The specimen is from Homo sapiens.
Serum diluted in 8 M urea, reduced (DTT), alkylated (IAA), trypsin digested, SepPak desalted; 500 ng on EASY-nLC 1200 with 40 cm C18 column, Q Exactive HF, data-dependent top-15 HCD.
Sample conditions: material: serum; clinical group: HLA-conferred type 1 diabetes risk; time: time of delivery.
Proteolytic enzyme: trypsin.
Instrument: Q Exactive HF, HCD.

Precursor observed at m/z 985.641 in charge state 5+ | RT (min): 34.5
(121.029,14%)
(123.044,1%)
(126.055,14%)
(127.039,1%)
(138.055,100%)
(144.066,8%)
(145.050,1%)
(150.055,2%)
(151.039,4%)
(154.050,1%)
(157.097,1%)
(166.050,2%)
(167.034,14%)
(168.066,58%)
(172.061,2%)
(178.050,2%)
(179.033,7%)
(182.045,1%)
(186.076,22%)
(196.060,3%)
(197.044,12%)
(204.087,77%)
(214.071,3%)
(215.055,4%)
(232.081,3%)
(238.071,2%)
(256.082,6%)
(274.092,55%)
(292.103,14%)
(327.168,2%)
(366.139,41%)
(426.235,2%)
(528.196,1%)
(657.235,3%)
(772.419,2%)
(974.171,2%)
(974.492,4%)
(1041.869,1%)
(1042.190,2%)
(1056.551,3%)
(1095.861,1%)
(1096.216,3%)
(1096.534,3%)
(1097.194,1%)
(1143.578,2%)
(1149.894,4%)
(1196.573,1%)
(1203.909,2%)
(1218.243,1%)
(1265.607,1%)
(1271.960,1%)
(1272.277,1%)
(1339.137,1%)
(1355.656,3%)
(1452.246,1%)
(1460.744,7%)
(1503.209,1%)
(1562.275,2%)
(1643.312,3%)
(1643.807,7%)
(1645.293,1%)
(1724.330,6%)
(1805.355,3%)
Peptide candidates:
- GVTSVSQIFHSPDLAIRDTFVN[Glycan:HexNAc4Hex5NeuAc2]ASR at M+2 | 0.90
Modifications: an N-glycan of composition HexNAc4Hex5NeuAc2 on N22
Molecular formula: C203H325N41O99
Calculated mass: 4921.1657 Da
Intensity explained: 77%
Bond coverage: 5 of 24
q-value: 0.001
Protein: Plasma protease C1 inhibitor (SERPING1, P05155)
Protein positions: 217-241
Protein's organism: Homo sapiens
Observed mass: 4923.169 Da (M+2 peak)
Order not shown by the fragments: G1-V2, T3-I8, F9-H10, P12-D13, L14-R25
Assigned peaks: 138.055 [HexNAc fragment oxonium] | 204.087 [HexNAc oxonium] | 168.066 [HexNAc-2H2O oxonium] | 274.092 [NeuAc-H2O oxonium] | 366.139 [HexHexNAc oxonium] | 186.076 [HexNAc-H2O oxonium] | 292.103 [NeuAc oxonium] | 144.066 [HexNAc fragment oxonium] | 1643.807 [Y3 2+ 13C] | 1460.744 [y13-NH3] | 1724.330 [Y4 2+] | 1149.894 [Y4 3+] | 1355.656 [b13] | 657.235 [HexHexNAcNeuAc oxonium] | 1805.355 [Y5 2+] | 1643.312 [Y3 2+] | 1056.551 [b10] | 1203.909 [Y5 3+] | 1562.275 [Y2 2+] | 327.168 [b4-H2O] | 1143.578 [b11] | 426.235 [b5-H2O] | 772.419 [b8] | 974.171 [Y1 3+] | 528.196 [Hex2HexNAc oxonium] | 157.097 [b2]